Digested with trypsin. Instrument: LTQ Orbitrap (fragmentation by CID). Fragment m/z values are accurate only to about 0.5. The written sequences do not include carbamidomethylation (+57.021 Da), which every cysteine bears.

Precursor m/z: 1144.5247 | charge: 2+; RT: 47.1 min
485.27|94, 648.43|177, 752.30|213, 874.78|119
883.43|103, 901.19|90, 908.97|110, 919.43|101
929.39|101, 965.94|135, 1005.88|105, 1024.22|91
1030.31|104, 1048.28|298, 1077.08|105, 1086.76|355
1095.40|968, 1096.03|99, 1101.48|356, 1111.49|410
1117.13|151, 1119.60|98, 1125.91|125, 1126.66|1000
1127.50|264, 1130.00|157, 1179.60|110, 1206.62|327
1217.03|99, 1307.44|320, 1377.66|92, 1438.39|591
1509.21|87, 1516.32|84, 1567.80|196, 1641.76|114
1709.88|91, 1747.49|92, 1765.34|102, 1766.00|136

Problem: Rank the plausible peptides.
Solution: LQNS(+79.97)PTEMTSAEGTISEATIK (confidence 98%)

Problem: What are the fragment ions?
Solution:
y6	648.43
b7-H3PO4	752.30
b8-H3PO4	883.43
y9	919.43
y19^2+	1024.22
prec-H3PO4^2+	1095.40
y11	1119.60
y12	1206.62
y13	1307.44
y14	1438.39
y15	1567.80
b16-H2O	1709.88
y17	1766.00

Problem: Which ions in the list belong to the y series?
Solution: y6, y9, y11, y12, y13, y14, y15, y17 and y19.

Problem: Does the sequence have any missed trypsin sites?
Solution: It has none.